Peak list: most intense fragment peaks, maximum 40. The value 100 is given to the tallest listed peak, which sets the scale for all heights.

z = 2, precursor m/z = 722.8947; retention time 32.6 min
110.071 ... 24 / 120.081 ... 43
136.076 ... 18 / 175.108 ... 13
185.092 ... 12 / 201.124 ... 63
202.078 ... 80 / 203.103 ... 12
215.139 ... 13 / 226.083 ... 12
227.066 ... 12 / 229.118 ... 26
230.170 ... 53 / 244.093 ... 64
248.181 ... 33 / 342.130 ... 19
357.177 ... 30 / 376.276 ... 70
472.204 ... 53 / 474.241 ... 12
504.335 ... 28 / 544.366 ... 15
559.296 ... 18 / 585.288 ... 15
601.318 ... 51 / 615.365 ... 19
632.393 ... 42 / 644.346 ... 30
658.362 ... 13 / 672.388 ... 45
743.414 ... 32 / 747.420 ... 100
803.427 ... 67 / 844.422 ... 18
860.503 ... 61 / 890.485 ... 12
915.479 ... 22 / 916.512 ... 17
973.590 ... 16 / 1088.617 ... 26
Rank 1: DIQDLIDQQK(tmt)
Confidence: 99%
Precursor error: -1.6 ppm
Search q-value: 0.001
Stretches of unproven order: D1-I2
Fragment matches: 201.12 (a2), 229.12 (b2), 230.17 (whole tag), 244.09 (internal QD), 357.18 (b3), 376.28 (y1), 472.20 (b4), 504.34 (y2), 585.29 (b5), 615.37 (y3-NH3), 632.39 (y3), 747.42 (y4), 860.50 (y5), 973.59 (y6), 1088.62 (y7)

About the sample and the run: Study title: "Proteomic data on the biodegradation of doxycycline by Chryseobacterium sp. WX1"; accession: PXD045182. In terms of species, the sample is from Chryseobacterium sp. P567. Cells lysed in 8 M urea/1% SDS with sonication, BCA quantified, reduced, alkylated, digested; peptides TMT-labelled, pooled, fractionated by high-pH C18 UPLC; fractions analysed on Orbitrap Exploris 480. Cleavage enzyme: trypsin. Fragmentation: HCD; instrument: Orbitrap Exploris 480.